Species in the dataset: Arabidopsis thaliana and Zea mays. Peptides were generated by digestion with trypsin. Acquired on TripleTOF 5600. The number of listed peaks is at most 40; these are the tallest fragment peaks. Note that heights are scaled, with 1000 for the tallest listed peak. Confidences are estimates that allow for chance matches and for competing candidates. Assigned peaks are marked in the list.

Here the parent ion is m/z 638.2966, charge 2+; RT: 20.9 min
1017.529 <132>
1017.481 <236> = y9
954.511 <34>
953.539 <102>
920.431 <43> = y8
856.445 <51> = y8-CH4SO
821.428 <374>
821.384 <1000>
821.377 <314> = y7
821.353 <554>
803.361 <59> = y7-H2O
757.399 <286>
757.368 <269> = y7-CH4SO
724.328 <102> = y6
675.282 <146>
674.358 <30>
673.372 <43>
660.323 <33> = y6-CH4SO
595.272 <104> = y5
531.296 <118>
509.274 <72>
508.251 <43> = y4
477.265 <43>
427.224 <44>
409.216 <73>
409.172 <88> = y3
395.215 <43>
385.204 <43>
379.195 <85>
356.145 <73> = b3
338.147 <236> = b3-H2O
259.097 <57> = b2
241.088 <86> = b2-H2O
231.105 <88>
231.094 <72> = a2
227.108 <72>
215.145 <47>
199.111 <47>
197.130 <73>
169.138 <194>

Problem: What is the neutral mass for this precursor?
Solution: 1274.579 Da, calculated as (m/z − 1.00728) × 2.

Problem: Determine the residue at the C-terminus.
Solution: Lysine (K).

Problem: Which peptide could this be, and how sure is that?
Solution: EEPVPESVM(ox)DK, 0.99

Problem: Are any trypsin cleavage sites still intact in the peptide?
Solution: Zero missed sites.

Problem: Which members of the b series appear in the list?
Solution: b2 and b3.